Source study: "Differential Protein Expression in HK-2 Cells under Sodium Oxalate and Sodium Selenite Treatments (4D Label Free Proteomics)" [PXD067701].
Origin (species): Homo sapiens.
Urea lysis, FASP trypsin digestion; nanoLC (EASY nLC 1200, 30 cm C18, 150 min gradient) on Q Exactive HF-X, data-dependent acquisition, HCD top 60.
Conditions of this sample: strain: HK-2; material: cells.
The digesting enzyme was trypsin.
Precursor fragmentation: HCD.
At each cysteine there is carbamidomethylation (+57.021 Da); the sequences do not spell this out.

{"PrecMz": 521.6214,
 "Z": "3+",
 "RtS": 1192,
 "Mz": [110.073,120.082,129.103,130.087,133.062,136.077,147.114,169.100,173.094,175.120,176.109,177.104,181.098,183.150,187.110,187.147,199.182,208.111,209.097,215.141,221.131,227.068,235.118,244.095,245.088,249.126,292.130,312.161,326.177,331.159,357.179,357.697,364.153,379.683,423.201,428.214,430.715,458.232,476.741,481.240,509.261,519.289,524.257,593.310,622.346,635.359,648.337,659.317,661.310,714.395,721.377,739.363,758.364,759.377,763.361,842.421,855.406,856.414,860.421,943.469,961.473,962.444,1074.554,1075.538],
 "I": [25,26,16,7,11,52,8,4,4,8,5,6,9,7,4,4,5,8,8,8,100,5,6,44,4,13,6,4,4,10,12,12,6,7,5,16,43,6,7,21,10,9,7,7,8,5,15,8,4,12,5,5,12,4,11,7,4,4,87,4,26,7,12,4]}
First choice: VDELKQEVISTSSK - 55% or something unlisted - 45%
Precursor neutral mass: 1561.842 Da
Fragment annotation: {"129.103": "y1-H2O", "130.087": "y1-NH3", "147.114": "y1", "187.110": "a2", "481.240": "y9-NH3^2", "509.261": "y5", "519.289": "b9-NH3^2", "622.346": "y6", "842.421": "b7", "961.473": "y9-NH3"}